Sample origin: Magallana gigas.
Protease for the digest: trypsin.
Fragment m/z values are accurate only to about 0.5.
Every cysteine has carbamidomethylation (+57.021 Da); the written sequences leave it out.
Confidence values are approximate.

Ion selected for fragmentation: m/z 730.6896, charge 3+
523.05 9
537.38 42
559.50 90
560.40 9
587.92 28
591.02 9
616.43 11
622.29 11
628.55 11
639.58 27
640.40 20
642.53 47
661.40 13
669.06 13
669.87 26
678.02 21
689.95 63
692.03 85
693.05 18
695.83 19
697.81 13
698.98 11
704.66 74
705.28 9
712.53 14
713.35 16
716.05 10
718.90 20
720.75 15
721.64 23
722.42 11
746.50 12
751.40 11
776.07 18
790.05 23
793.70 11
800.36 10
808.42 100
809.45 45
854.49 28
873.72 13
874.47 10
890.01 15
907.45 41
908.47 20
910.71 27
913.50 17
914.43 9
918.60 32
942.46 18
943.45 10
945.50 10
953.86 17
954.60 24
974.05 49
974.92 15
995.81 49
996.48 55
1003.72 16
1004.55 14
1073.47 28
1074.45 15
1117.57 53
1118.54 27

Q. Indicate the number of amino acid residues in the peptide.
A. It contains 19 residues.

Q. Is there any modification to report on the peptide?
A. Modifications to report: none.

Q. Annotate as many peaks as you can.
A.
mz,ion
537.38,b9^2+
559.50,y10^2+
622.29,y5
639.58,y11^2+
642.53,b11^2+
692.03,b12^2+
695.83,y12^2+
751.40,y6
776.07,y13^2+ or b14-H2O^2+
800.36,b7
808.42,y7
809.45,y7 13C
907.45,y8
908.47,y8 13C
913.50,b8
914.43,b8 13C
974.05,b17^2+
995.81,y17^2+
1073.47,b9
1074.45,b9 13C
1117.57,y10
1118.54,y10 13C

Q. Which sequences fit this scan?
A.
* AEKDPVCLCPIVGEYSQPK (confidence 99%)

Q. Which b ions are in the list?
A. b7, b8, b9, b11, b12 and b17.

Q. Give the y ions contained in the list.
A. y5, y6, y7, y8, y10, y11, y12 and y17.